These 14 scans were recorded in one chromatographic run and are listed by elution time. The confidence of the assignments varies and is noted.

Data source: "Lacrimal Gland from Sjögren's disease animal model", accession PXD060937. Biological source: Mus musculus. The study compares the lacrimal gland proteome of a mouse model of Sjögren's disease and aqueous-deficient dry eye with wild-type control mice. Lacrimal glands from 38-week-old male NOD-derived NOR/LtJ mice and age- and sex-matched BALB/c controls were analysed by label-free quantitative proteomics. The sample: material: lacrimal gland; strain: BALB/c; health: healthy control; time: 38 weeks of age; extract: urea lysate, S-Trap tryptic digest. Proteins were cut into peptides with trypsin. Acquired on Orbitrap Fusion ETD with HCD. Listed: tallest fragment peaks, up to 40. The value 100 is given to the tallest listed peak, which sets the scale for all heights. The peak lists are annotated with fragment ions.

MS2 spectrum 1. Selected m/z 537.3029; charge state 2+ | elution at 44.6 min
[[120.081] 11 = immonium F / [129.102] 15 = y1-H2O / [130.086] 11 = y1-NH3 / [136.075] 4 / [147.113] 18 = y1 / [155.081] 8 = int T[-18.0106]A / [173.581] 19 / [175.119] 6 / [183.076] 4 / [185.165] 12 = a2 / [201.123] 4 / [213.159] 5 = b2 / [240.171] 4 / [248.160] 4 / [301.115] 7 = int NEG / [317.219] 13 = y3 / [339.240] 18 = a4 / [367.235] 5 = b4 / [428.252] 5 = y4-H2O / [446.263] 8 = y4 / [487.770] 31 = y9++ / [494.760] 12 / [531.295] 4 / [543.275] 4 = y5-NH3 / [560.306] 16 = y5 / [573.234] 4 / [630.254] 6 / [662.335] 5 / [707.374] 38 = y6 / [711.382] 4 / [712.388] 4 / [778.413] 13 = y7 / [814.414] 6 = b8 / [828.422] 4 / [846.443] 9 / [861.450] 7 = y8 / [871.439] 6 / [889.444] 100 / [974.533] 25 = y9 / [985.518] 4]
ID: VIT[-18.0106]AFNEGLK (prob. 0.90)
Theoretical neutral mass: 1072.5917 Da; Mass error: -0.4 ppm; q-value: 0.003; Order not fixed by the main ion series: none

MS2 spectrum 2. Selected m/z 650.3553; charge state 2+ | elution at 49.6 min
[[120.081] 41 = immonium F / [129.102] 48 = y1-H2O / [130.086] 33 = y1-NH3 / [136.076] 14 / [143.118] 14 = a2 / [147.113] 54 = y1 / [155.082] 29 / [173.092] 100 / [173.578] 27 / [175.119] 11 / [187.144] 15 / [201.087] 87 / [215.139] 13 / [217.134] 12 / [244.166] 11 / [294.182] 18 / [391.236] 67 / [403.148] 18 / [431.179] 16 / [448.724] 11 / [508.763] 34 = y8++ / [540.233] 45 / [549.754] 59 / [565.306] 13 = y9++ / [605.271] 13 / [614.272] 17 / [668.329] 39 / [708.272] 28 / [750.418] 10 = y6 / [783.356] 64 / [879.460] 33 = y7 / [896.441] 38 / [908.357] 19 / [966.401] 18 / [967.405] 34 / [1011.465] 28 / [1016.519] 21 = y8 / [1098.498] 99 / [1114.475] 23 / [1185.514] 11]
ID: GILHENFQTLK (prob. 0.99)
Theoretical neutral mass: 1298.6983 Da; Mass error: -1.7 ppm; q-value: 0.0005; Species: Mus musculus; Order not fixed by the main ion series: G1-I2, N6-L10

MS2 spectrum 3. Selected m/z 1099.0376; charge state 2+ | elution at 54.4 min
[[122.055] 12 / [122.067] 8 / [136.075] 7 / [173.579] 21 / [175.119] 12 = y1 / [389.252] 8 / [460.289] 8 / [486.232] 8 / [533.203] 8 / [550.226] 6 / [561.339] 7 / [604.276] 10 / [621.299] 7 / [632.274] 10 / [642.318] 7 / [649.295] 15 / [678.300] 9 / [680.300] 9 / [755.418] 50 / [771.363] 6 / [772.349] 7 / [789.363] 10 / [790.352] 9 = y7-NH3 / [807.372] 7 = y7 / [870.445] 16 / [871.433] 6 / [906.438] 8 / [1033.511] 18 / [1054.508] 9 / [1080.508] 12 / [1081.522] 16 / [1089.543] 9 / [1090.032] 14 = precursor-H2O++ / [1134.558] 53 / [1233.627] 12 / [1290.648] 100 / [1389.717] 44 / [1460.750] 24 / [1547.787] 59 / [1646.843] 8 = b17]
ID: FTASSSSGMVPKLPAGKM[+15.9949]NN[+0.9840]R (prob. 0.25); else GC[+45.9877]RAISLGGGASSRVLADGM[+15.9949]TR (prob. 0.20); else none of these (prob. 0.55)

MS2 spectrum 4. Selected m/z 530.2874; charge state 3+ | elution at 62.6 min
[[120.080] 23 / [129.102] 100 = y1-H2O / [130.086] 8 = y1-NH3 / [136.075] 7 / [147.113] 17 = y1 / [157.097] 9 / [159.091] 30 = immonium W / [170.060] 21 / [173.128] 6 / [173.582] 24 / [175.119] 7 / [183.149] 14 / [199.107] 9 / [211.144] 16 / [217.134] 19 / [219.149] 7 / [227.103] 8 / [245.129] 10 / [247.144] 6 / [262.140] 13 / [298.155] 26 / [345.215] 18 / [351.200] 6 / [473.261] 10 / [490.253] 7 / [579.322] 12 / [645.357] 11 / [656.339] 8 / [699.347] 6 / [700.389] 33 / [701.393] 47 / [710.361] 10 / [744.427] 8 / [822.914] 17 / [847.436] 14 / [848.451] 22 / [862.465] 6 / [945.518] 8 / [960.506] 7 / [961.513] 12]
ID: AAITSIWDKVDLEK (prob. 0.20); else LGM[+15.9949]AKITQVDFPPR (prob. 0.10); else none of these (prob. 0.70)

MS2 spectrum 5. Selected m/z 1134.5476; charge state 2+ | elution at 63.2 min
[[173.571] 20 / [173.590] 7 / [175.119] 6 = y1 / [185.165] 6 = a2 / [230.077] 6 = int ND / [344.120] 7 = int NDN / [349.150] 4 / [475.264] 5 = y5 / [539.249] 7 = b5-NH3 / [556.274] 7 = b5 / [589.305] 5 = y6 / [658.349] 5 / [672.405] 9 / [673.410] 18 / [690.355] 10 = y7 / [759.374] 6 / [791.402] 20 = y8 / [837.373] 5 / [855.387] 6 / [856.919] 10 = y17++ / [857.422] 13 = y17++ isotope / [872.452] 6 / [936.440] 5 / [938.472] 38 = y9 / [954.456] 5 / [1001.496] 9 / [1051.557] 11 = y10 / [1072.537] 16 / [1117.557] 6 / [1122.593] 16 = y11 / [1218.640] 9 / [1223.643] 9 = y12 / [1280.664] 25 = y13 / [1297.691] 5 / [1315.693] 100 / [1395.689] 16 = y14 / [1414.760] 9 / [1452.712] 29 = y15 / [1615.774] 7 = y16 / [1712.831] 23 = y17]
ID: IVNDNPYGN[+0.9840]GTAIFTTNGATAR (prob. 0.99)
Theoretical neutral mass: 2267.0818 Da; Mass error: -0.5 ppm; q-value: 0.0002; Species: Mus musculus; Order not fixed by the main ion series: I1-N5, G18-A21

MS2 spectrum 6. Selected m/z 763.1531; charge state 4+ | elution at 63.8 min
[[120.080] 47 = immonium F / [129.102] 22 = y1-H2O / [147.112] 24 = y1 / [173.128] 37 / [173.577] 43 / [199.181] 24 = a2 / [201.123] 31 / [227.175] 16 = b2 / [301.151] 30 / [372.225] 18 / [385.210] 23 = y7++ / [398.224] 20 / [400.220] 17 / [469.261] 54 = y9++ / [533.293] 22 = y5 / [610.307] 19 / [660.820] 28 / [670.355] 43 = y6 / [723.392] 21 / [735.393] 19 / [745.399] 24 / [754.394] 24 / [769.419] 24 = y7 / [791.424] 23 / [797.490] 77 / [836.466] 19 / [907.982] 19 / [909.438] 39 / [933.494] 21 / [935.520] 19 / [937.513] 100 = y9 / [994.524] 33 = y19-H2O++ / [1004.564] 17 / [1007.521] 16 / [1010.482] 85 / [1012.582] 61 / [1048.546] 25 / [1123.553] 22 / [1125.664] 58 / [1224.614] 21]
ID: LLSHS[+79.9663]LLVTLASHLPSDFTPAVHASLDK (prob. 0.25); else LLS[+79.9663]HSLLVTLASHLPSDFTPAVHASLDK (prob. 0.15); else LLSHSLLVTLASHLPS[+79.9663]DFTPAVHASLDK (prob. 0.10); else none of these (prob. 0.50)
Too few site-determining ions to place the modification firmly.

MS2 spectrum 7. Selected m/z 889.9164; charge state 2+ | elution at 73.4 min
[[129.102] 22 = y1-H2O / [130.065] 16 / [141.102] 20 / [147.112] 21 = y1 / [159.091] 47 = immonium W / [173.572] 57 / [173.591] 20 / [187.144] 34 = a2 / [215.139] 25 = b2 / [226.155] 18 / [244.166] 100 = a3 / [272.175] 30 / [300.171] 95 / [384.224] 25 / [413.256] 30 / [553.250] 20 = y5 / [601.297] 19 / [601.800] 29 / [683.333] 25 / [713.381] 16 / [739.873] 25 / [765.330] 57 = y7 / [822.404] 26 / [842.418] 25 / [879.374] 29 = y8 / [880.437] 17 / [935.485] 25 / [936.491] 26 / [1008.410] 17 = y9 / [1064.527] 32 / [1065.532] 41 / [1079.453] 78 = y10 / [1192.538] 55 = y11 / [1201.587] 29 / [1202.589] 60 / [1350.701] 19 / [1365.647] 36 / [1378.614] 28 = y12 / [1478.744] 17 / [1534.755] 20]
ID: TLGQWIAENPDC[+45.9877]LGSK isolated at M+1 (prob. 0.99)
Theoretical neutral mass: 1776.8175 Da; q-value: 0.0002; Species: Mus musculus; Order not fixed by the main ion series: T1-L2, G3-Q4, P10-D11, C12-S15

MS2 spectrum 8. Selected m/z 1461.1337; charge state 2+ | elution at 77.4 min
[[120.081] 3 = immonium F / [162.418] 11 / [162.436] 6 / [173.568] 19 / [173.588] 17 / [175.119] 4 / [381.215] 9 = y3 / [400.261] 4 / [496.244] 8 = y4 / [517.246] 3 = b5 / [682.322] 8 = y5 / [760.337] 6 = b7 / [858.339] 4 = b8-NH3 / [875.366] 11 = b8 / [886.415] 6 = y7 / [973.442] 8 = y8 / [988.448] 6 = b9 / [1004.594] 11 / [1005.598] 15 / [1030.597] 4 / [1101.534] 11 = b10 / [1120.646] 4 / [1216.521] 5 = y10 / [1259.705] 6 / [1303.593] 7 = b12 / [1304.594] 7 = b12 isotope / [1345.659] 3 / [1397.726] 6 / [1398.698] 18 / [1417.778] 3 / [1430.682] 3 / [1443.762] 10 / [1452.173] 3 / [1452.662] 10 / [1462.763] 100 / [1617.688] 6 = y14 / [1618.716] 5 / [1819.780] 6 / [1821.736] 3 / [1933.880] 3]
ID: KADMANEDLLSDGTNENESGFWDSFK isolated at M+1 (prob. 0.90)
Theoretical neutral mass: 2919.2505 Da; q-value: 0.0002; Species: Mus musculus; Order not fixed by the main ion series: K1-A5, N6-E7, S11-D12, G13-E16, N17-E18, G20-F21, S24-K26

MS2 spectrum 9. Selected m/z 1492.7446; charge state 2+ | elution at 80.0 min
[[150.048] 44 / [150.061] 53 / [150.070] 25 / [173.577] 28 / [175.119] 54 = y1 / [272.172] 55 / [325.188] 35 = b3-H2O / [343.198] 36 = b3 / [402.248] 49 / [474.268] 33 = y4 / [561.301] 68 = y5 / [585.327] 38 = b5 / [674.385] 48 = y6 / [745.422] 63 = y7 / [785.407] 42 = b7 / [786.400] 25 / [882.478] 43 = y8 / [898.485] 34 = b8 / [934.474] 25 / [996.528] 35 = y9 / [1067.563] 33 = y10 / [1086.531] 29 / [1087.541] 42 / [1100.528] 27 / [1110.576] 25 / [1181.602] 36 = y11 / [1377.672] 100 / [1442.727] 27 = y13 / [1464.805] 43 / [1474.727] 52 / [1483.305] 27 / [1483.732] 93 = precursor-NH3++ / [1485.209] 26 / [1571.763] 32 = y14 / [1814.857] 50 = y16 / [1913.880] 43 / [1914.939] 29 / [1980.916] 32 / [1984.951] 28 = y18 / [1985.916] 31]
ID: LTQLEAELTAVQDENFNANHALSGLER isolated at M+1 (prob. 0.99)
Theoretical neutral mass: 2982.4683 Da; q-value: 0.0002; Species: Mus musculus; Order not fixed by the main ion series: L1-Q3, L4-E5, A6-E7, A10-V11, Q12-D13, N15-F16, G24-E26

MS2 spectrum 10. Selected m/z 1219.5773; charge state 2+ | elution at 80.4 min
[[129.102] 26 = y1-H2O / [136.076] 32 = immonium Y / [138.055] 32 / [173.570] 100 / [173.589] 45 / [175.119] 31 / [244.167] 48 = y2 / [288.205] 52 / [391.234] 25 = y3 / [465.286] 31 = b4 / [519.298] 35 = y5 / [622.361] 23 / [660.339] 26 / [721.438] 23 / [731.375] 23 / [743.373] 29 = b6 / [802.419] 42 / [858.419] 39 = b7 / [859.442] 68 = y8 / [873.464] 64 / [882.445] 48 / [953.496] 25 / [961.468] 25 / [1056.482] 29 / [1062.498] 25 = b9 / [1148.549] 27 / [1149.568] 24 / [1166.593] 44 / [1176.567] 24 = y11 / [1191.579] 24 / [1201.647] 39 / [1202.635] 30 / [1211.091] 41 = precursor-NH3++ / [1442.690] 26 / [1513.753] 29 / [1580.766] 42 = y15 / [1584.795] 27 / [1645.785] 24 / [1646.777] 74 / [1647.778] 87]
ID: LTIHYDN[+0.9840]GFSISTEPQDGAFPK (prob. 0.90)
Theoretical neutral mass: 2437.1438 Da; Mass error: -1.5 ppm; Species: Mus musculus; Order not fixed by the main ion series: L1-H4, Y5-D6, G8-F9, S10-I11, S12-E14, P15-D17, G18-A19, P21-K22

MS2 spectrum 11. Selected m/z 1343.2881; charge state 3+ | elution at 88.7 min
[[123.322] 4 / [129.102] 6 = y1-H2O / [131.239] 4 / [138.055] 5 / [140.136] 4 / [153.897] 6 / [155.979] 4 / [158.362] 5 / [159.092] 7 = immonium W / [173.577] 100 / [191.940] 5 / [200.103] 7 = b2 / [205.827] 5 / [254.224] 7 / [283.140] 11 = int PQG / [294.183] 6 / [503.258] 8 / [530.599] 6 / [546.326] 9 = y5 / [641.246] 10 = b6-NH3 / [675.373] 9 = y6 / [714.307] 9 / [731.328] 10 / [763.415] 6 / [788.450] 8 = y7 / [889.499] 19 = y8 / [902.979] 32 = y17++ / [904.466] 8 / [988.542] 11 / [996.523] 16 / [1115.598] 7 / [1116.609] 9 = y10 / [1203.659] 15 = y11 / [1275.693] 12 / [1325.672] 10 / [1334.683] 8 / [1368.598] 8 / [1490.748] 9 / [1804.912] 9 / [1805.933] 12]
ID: QAIDDDC[+45.9877]NQTGQMTAGLLDWPQGTFASQVTLEGDKVK isolated at M+1 (prob. 0.60); else none of these (prob. 0.40)

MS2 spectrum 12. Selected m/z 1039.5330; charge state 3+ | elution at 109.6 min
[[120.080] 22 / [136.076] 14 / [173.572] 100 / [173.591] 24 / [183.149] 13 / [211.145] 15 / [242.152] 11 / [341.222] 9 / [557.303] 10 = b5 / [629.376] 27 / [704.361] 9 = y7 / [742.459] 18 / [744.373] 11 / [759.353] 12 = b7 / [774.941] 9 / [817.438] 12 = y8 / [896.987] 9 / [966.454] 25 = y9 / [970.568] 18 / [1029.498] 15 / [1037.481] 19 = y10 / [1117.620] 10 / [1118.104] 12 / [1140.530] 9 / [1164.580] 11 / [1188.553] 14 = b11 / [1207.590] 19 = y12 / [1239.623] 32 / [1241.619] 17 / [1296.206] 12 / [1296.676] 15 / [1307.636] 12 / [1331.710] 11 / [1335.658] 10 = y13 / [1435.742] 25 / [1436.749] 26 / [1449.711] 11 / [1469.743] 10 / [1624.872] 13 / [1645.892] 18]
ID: TLDQVSDVDNTPGLLVLQGLAC[+45.9877]LNTGAVDK isolated at M+1 (prob. 0.90)
Theoretical neutral mass: 3114.5577 Da; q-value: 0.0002; Order not fixed by the main ion series: T1-V5, S6-D7, V8-T11, P12-L17, G19-L20, N24-K30

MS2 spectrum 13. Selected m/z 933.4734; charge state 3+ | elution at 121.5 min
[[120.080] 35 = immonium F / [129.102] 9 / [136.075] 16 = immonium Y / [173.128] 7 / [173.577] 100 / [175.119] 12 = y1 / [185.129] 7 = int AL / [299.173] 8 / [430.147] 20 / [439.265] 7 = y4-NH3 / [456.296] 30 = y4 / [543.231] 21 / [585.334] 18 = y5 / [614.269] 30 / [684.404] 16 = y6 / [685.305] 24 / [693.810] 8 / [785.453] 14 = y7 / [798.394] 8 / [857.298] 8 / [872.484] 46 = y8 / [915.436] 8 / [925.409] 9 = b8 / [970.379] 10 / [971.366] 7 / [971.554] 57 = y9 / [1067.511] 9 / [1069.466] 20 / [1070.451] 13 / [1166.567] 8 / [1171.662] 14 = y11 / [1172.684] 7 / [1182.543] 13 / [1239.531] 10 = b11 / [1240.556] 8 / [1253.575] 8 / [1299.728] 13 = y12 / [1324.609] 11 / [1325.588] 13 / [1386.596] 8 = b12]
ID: VFQSN[+0.9840]ANYAENFIQSIVSTVEPALR (prob. 0.40); else VFQSNAN[+0.9840]YAENFIQSIVSTVEPALR (prob. 0.40); else VFQ[+0.9840]SNANYAENFIQSIVSTVEPALR (prob. 0.10)
Too few site-determining ions to place the modification firmly.
Species: Mus musculus

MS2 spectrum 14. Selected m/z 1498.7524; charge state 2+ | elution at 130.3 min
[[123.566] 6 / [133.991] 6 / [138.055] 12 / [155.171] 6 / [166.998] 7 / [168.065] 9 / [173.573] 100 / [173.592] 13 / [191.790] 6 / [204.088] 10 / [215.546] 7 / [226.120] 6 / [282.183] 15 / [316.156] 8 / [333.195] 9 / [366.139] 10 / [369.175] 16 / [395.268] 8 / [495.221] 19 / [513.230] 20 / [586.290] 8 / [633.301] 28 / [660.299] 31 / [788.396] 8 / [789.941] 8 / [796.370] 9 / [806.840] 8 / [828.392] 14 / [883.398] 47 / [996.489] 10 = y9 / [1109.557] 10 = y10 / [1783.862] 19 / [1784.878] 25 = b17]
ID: SLGVQVC[+45.9877]RVSVVPDEVATIASEVNSFSR isolated at M+2 (prob. 0.60); else none of these (prob. 0.40)